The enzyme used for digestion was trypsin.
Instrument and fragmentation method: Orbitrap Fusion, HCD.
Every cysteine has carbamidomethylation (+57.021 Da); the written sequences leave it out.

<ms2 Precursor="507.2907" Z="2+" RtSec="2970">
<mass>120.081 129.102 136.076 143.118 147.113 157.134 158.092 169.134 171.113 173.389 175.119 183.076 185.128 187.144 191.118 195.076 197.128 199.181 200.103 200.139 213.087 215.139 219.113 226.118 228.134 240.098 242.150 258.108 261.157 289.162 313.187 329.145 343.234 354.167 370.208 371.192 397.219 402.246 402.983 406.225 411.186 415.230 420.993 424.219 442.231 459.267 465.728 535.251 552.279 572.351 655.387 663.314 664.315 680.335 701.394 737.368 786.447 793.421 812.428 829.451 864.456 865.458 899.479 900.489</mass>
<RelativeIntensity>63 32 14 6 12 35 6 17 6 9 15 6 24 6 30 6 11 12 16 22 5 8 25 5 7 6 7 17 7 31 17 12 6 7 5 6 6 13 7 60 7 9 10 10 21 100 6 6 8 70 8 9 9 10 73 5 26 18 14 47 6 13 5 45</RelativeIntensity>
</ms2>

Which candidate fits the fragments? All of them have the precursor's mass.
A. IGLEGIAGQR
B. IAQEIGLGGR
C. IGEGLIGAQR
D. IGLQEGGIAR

B, i.e. IAQEIGLGGR.

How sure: very high
Ions assigned: 175.119 = y1+ | 289.162 = y3+ | 402.246 = y4+ | 459.267 = y5+ | 572.351 = y6+ | 701.394 = y7+ | 829.451 = y8+ | 415.230 = y8++ | 900.489 = y9+ | 185.128 = b2+ | 313.187 = b3+ | 442.231 = b4+ | 158.092 = y1-NH3+ | 812.428 = y8-NH3+ | 406.225 = y8-H2O++ | 424.219 = b4-H2O+ | 157.134 = a2+ | 143.118 = internal IG-CO | 171.113 = internal IG | 200.103 = internal AQ | 228.134 = internal GLG | 240.098 = internal QE-H2O | 258.108 = internal QE | 329.145 = internal AQE | 371.192 = internal QEI